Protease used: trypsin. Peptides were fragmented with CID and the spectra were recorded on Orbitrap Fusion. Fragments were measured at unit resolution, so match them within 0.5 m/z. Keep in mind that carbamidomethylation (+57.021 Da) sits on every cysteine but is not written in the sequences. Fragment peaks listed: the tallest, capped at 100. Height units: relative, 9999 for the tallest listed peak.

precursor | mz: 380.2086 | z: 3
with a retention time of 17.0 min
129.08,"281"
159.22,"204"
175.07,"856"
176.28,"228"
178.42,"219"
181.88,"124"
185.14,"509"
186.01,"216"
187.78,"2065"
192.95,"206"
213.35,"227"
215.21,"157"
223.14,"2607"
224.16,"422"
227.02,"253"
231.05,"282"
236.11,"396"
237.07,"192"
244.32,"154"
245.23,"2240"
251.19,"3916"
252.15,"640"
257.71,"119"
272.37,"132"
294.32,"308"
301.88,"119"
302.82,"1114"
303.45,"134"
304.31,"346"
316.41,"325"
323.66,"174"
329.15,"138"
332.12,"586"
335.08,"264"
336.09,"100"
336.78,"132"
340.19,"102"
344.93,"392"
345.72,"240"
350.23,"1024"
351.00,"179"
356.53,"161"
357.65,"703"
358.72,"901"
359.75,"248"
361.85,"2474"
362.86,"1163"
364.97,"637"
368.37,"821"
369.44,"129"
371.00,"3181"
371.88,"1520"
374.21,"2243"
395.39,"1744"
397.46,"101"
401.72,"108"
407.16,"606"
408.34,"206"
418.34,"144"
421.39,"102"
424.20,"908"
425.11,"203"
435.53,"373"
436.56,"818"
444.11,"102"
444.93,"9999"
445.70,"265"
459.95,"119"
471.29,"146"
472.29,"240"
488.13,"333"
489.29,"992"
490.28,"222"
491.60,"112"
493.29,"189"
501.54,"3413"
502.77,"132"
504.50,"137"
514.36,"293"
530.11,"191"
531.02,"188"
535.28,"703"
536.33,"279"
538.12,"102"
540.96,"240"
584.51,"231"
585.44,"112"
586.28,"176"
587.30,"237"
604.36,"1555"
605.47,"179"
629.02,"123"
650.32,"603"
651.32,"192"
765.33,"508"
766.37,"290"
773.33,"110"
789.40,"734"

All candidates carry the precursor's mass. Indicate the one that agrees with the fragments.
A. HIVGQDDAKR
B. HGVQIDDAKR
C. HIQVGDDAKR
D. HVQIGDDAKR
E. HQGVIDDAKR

Candidate A. b and y ions with a match: 19 for A, 16 for B, 15 for C, 15 for D and 15 for E.

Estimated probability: 0.99
Fragment annotation: 444.93: y8^2, 251.19: b2, 501.54: y9^2, 223.14: a2, 374.21: y3, 245.23: y4^2 or y6^3, 187.78: y3^2, 395.39: y7^2, 604.36: y5, 302.82: y5^2, 350.23: b3, 489.29: y4, 175.07: y1, 789.40: y7, 535.28: b5, 407.16: b4, 650.32: b6, 765.33: b7, 766.37: b7 M+1, 536.33: b5 M+1, 472.29: y4-17, 490.28: y4 M+1, 408.34: b4 M+1, 651.32: b6 M+1, 605.47: y5 M+1